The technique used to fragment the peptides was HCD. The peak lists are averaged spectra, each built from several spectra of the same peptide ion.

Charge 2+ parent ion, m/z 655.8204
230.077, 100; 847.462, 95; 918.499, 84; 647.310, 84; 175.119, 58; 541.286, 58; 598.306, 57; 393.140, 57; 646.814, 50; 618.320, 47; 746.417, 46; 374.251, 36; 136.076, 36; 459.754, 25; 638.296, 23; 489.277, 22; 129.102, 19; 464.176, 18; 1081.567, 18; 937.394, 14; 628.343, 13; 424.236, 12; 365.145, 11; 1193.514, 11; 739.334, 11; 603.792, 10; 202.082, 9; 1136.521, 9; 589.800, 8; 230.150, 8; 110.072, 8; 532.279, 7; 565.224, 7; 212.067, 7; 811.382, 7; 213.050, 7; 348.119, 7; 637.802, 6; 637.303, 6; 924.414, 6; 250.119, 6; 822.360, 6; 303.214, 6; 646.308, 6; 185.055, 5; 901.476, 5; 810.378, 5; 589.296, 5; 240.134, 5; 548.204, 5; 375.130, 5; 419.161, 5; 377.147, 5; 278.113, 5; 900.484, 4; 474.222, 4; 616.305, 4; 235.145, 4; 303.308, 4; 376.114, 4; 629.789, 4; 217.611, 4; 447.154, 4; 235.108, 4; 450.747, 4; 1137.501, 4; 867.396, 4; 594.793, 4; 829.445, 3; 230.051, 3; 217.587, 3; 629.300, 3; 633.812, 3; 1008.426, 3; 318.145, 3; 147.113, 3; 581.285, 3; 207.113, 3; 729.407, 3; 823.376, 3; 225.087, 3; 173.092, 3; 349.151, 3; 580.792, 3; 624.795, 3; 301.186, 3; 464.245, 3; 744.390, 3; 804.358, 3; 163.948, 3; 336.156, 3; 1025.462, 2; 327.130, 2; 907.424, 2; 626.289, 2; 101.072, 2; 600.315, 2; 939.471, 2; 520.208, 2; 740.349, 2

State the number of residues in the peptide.
A total of 11 residues.

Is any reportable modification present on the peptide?
The answer is no.

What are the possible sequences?
1. DNYATKEDAKR (prob. 0.99)

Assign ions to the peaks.
136.08 → Y immonium
173.09 → int AT
175.12 → y1
202.08 → a2
207.11 → int YA-CO
212.07 → b2-H2O
213.05 → b2-NH3
230.08 → b2
230.15 → int TK
235.11 → int YA
250.12 → int NY-CO
278.11 → int NY
301.19 → int ATK
303.21 → y2
318.15 → int YAT-H2O
336.16 → int YAT
349.15 → int NYA
365.15 → a3
374.25 → y3
375.13 → b3-H2O
376.11 → b3-NH3
393.14 → b3
424.24 → y7++
447.15 → b4-NH3
450.75 → y8-H2O++
459.75 → y8++
464.18 → b4
464.25 → int YATK
474.22 → int TKED
489.28 → y4
532.28 → y9-H2O++
541.29 → y9++
565.22 → b5
589.30 → y10-H2O++
598.31 → y10++
600.32 → y5-H2O
618.32 → y5
646.81 → precursor-H2O++
647.31 → precursor-NH3++
746.42 → y6
804.36 → b7-H2O
822.36 → b7
823.38 → b7 13C
829.45 → y7-H2O
847.46 → y7
900.48 → y8-H2O
901.48 → y8-NH3
918.50 → y8
937.39 → b8
1008.43 → b9
1081.57 → y9
1136.52 → b10